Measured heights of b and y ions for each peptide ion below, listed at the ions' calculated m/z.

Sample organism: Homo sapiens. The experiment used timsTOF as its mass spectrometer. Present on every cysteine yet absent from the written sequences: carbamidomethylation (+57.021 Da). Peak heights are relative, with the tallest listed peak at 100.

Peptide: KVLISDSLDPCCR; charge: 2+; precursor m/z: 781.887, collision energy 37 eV
m/z=335.15, I=42 (y2);
m/z=341.25, I=61 (b3);
m/z=454.34, I=34 (b4);
m/z=495.18, I=73 (y3);
m/z=541.37, I=66 (b5);
m/z=592.23, I=69 (y4);
m/z=656.40, I=100 (b6);
m/z=707.26, I=52 (y5);
m/z=856.51, I=35 (b8);
m/z=907.38, I=92 (y7);
m/z=971.54, I=92 (b9);
m/z=1022.40, I=59 (y8);
m/z=1109.44, I=29 (y9);
m/z=1222.52, I=72 (y10);
m/z=1335.60, I=37 (y11)

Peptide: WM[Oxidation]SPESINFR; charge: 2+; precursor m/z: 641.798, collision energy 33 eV
m/z=334.12, I=38 (b2);
m/z=436.23, I=45 (y3);
m/z=549.31, I=86 (y4);
m/z=636.35, I=61 (y5);
m/z=765.39, I=26 (y6);
m/z=862.44, I=48 (y7);
m/z=949.47, I=100 (y8);
m/z=1096.51, I=20 (y9)

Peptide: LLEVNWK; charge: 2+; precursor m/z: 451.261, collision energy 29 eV
m/z=227.18, I=29 (b2);
m/z=356.22, I=11 (b3);
m/z=447.24, I=17 (y3);
m/z=546.30, I=22 (y4);
m/z=675.35, I=100 (y5);
m/z=788.43, I=19 (y6)

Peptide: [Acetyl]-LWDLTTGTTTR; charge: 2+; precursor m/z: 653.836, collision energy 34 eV
m/z=276.17, I=13 (y2);
m/z=342.18, I=5 (b2);
m/z=377.21, I=7 (y3);
m/z=457.21, I=100 (b3);
m/z=478.26, I=11 (y4);
m/z=535.28, I=5 (y5);
m/z=570.29, I=5 (b4);
m/z=636.33, I=32 (y6);
m/z=671.34, I=8 (b5);
m/z=737.38, I=38 (y7);
m/z=829.41, I=5 (b7);
m/z=850.46, I=25 (y8);
m/z=930.46, I=10 (b8);
m/z=965.49, I=58 (y9);
m/z=1132.55, I=10 (b10);
m/z=1151.57, I=10 (y10)

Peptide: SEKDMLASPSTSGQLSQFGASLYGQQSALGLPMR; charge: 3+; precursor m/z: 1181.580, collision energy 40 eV
m/z=403.21, I=100 (y3);
m/z=573.32, I=77 (y5);
m/z=760.90, I=40 (y14^2+);
m/z=775.37, I=51 (b7);
m/z=824.93, I=93 (y16^2+);
m/z=862.40, I=29 (b8);
m/z=976.46, I=88 (b19^2+);
m/z=1055.49, I=63 (b21^2+);
m/z=1155.09, I=56 (y22^2+);
m/z=1198.60, I=70 (y23^2+);
m/z=1286.11, I=75 (b25^2+);
m/z=1320.67, I=62 (y12);
m/z=1429.17, I=50 (b28^2+);
m/z=1485.71, I=61 (b29^2+);
m/z=1532.73, I=52 (b15);
m/z=1570.76, I=65 (b31^2+)

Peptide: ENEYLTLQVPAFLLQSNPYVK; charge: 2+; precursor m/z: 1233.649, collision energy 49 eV
m/z=373.14, I=47 (b3);
m/z=506.30, I=62 (y4);
m/z=536.20, I=98 (b4);
m/z=649.28, I=31 (b5);
m/z=750.33, I=100 (b6);
m/z=835.43, I=64 (y7);
m/z=863.41, I=53 (b7);
m/z=948.51, I=28 (y8);
m/z=991.47, I=28 (b8);
m/z=1061.60, I=28 (y9);
m/z=1090.54, I=74 (b9);
m/z=1208.67, I=29 (y10);
m/z=1376.76, I=50 (y12);
m/z=1475.83, I=33 (y13)